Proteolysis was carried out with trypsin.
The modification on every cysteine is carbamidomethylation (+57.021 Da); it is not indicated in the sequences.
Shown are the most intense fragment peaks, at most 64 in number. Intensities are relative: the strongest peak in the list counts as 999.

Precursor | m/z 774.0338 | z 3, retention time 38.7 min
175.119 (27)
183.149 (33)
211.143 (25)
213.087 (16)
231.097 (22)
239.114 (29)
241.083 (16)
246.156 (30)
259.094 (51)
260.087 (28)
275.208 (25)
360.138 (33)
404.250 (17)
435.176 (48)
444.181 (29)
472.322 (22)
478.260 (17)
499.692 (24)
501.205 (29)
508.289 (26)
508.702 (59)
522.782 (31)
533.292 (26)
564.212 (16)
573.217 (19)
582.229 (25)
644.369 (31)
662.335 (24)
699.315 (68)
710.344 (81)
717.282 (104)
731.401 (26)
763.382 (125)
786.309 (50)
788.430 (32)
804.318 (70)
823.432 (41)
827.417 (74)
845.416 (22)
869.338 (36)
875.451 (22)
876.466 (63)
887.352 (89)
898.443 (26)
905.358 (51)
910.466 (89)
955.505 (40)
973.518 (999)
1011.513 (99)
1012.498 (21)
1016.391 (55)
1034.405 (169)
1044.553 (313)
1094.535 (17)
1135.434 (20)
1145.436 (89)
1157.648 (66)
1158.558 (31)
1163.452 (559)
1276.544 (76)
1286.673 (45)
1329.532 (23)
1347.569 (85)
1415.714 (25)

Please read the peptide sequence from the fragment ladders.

At charge 3+, a precursor m/z of 774.0338 gives a neutral mass of 2319.080 Da.

With water plus a proton (19.018) as the starting point, the y ladder from the C-terminus reads:
y2 275.208: +256.190 = possibly K + K
y3 404.250: +129.042 = E
y4 533.292: +129.042 = E
y5 662.335: +129.043 = E
y6 763.382: +101.047 = T
y7 876.466: +113.084 = L/I
y8 973.518: +97.052 = P
y9 1044.553: +71.035 = A
y10 1157.648: +113.095 = L/I
y11 1286.673: +129.025 = E
y12 1415.714: +129.041 = E
Last y -> MH+ (whole peptide): 904.37 = residues left unassigned

In the b series, reading runs from the N-terminus and begins at a proton (1.007):
b2 239.114: +238.107 = a gap that may be H + T (this step gives no order)
b4 501.205: +262.091 = a gap that may be D + F, or M + M (this step gives no order)
b6 717.282: +216.077 = a gap that may be D + T, or E + S (this step gives no order)
b7 804.318: +87.036 = S
b8 905.358: +101.040 = T
b9 1034.405: +129.047 = E
b10 1163.452: +129.047 = E
b11 1276.544: +113.092 = L/I
b12 1347.569: +71.025 = A

What the steps support is [238.107 Da][262.091 Da][216.077 Da]STEELAPLTEEE[256.190 Da]; they leave the rest open. L is written for L/I.

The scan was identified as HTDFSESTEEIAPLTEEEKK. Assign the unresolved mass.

- HT: calculated 238.107, observed 238.107
- DF: calculated 262.095, observed 262.091
- SE: calculated 216.075, observed 216.077
- KK: calculated 256.190, observed 256.190
Calculated mass 2319.075 Da; observed 2319.080 Da.

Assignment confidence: 99%
Fragment assignments: 183.15 (int. PL-CO) | 211.14 (int. PL) | 213.09 (int. TE-H2O) | 231.10 (int. TE) | 239.11 (b2) | 241.08 (int. EE-H2O) | 259.09 (int. EE) | 275.21 (y2) | 360.14 (int. TEE) | 404.25 (y3) | 444.18 (b8-H2O^2) | 478.26 (y8-H2O^2) | 501.21 (b4) | 508.70 (b9-H2O^2) | 522.78 (y9^2) | 533.29 (y4) | 573.22 (b10-H2O^2) | 582.23 (b10^2) | 662.34 (y5) | 699.32 (int. PLTEEE) | 717.28 (b6) | 763.38 (y6) | 786.31 (b7-H2O) | 804.32 (b7) | 876.47 (y7) | 887.35 (b8-H2O) | 905.36 (b8) | 955.51 (y8-H2O) | 973.52 (y8) | 1016.39 (b9-H2O) | 1034.41 (b9) | 1044.55 (y9) | 1145.44 (b10-H2O) | 1157.65 (y10) | 1163.45 (b10) | 1276.54 (b11) | 1286.67 (y11) | 1347.57 (b12) | 1415.71 (y12)